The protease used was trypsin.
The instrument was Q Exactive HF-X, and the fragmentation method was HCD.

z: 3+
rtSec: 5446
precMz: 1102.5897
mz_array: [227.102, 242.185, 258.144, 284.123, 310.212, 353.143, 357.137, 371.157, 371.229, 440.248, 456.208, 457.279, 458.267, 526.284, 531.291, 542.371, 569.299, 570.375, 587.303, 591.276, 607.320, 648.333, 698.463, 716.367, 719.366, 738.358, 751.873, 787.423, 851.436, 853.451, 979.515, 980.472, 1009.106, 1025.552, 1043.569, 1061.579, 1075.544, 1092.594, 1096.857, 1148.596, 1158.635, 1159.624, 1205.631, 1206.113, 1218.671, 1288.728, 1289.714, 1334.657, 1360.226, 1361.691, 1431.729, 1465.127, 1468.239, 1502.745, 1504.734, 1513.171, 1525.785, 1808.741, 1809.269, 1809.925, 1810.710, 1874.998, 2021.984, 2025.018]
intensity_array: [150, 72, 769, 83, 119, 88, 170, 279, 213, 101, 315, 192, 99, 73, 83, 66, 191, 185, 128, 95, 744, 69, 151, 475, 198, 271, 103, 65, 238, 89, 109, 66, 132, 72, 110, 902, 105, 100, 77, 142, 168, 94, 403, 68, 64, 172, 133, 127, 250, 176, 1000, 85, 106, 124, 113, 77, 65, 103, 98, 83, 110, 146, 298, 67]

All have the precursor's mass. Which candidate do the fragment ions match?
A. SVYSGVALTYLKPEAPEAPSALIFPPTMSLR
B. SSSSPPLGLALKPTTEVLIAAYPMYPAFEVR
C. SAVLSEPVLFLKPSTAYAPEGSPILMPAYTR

C - SAVLSEPVLFLKPSTAYAPEGSPILMPAYTR. For the b and y ions, the match counts are 3 for A, 1 for B and 22 for C.

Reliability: 0.99
Marked peaks: [(227.102, "EP internal"), (242.185, "LK internal"), (258.144, "b3"), (284.123, "PEG internal"), (310.212, "PVL internal"), (371.157, "PEGS internal"), (371.229, "b4"), (440.248, "b5-H2O"), (457.279, "PVLF internal"), (458.267, "b5"), (531.291, "y9^2"), (569.299, "b6-H2O"), (587.303, "b6"), (591.276, "PSTAYA internal"), (607.320, "y5"), (716.367, "y13^2"), (738.358, "y6"), (751.873, "y14^2"), (851.436, "y7"), (1025.552, "b10-H2O"), (1043.569, "b10"), (1061.579, "y9"), (1075.544, "y20^2"), (1148.596, "y10"), (1205.631, "y11"), (1334.657, "y12"), (1360.226, "y25^2"), (1431.729, "y13"), (1468.239, "y27^2"), (1502.745, "y14"), (1874.998, "b18"), (2021.984, "y19")]